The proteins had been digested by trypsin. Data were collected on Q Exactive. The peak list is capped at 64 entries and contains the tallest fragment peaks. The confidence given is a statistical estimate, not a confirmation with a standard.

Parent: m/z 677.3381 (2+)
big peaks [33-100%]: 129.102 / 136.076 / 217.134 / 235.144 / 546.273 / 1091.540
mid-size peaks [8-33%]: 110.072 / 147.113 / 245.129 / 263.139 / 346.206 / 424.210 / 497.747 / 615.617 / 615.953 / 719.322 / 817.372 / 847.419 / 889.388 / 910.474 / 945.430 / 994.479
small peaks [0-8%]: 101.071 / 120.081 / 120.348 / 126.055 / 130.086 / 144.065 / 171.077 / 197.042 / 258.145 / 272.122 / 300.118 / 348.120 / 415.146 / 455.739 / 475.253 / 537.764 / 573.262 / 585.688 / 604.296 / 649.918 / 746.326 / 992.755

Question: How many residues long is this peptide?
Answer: Length: 11 residues.

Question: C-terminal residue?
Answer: K, that is, lysine.

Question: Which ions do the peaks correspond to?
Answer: 147.113 (y1); 346.206 (y3); 475.253 (y4); 604.296 (y5); 719.322 (y6); 847.419 (y7); 424.210 (y7(2+)); 994.479 (y8); 497.747 (y8(2+)); 1091.540 (y9); 546.273 (y9(2+)); 263.139 (b2); 129.102 (y1-H2O); 130.086 (y1-NH3); 258.145 (y2-NH3); 537.764 (y9-NH3(2+)); 245.129 (b2-H2O); 235.144 (a2); 101.071 (Q immonium); 120.081 (F immonium); 136.076 (Y immonium)

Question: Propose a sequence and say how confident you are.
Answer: YVPFKDEEAQK
Confidence: 99%

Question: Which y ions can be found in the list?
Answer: y1, y3, y4, y5, y6, y7, y8 and y9.

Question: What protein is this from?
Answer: Nucleolin-like (LOC108252678, A0A3Q0J2D4), residues 146 to 156.